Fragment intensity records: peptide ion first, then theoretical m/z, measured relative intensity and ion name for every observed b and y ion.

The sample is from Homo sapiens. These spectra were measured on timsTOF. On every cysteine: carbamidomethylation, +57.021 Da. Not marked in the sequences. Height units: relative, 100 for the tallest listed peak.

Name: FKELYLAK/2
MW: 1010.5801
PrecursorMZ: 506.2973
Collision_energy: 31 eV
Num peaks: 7
405.213 49 b3
494.297 89 y4
518.297 57 b4
607.381 100 y5
681.361 84 b5
736.424 98 y6
864.519 47 y7

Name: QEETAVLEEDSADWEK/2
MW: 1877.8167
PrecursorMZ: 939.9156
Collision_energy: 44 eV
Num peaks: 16
258.108 55 b2
387.151 100 b3
462.235 35 y3
488.199 91 b4
559.236 71 b5
577.262 42 y4
648.299 95 y5
658.304 99 b6
735.331 39 y6
771.388 47 b7
850.358 57 y7
900.431 48 b8
979.400 9 y8
1108.443 56 y9
1221.527 45 y10
1320.595 44 y11

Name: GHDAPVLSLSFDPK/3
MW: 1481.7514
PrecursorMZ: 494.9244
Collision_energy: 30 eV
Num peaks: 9
244.166 31 y2
359.193 74 y3
381.152 53 b4
478.204 100 b5
577.273 100 b6
593.293 73 y5
690.357 25 b7
706.377 34 y6
793.409 21 y7

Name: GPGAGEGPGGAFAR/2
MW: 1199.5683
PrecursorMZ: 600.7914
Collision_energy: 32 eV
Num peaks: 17
246.156 48 y2
283.140 60 b4
340.162 21 b5
393.224 47 y3
464.262 50 y4
469.204 39 b6
526.226 44 b7
578.305 40 y6
675.357 82 y7
732.379 100 y8
737.321 35 b10
808.358 53 b11
861.421 47 y9
918.443 50 y10
955.427 9 b12
989.480 55 y11
1046.501 63 y12

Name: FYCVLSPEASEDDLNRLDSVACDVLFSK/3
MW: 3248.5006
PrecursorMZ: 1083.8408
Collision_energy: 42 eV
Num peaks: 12
471.170 100 b3
570.238 40 b4
683.322 36 b5
770.354 38 b6
939.460 50 y8
1048.502 64 y18++
1062.981 47 b18++
1192.058 65 y21++
1240.584 28 y22++
1240.588 40 y11
1284.100 39 y23++
1340.642 46 y24++

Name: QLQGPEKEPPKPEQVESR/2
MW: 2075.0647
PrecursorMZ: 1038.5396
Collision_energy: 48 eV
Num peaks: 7
618.321 65 y5
747.363 100 y6
844.416 72 y7
910.463 80 b8
972.511 72 y8
1166.616 85 y10
1295.659 53 y11

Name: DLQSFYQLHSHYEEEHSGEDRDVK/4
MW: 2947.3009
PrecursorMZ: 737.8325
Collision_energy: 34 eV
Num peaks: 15
246.181 39 y2
357.177 100 b3
444.209 30 b4
517.309 61 y4
521.749 59 y9++
591.277 35 b5
678.820 36 b11++
754.341 7 b6
865.374 53 y14++
889.394 58 b14++
905.432 33 y8
908.890 41 y15++
977.420 46 y16++
1033.962 55 y17++
1179.523 36 y19++

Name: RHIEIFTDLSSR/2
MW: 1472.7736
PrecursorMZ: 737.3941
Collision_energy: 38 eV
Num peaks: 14
262.151 65 y2
349.183 30 y3
407.251 18 b3
462.267 100 y4
536.294 17 b4
649.378 55 b5
796.446 35 b6
897.494 37 b7
938.494 34 y8
1012.521 22 b8
1067.537 51 y9
1180.621 37 y10
1212.637 15 b10
1317.680 29 y11

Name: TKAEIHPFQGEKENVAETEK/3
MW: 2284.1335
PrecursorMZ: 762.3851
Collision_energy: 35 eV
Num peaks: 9
276.155 55 y2
524.269 74 y9++
676.351 58 y6
680.373 42 b6
748.381 54 b13++
803.391 100 y14++
992.984 88 y17++
1028.503 41 y18++
1052.552 75 b9

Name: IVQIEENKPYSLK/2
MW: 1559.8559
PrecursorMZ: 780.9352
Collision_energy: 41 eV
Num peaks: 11
341.218 46 b3
347.229 51 y3
583.345 84 b5
607.345 100 y5
712.388 46 b6
849.483 53 y7
978.525 89 y8
1107.568 26 y9
1220.652 62 y10
1348.711 28 y11
1414.758 46 b12

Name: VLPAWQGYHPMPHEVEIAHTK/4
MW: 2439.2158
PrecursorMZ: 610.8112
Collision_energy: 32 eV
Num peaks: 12
385.219 36 y3
456.257 19 y4
569.341 86 y5
580.807 87 y10++
646.327 53 y11++
698.383 39 y6
797.452 41 y7
873.425 66 y15++
926.494 35 y8
937.454 48 y16++
1030.494 70 y17++
1160.606 100 y10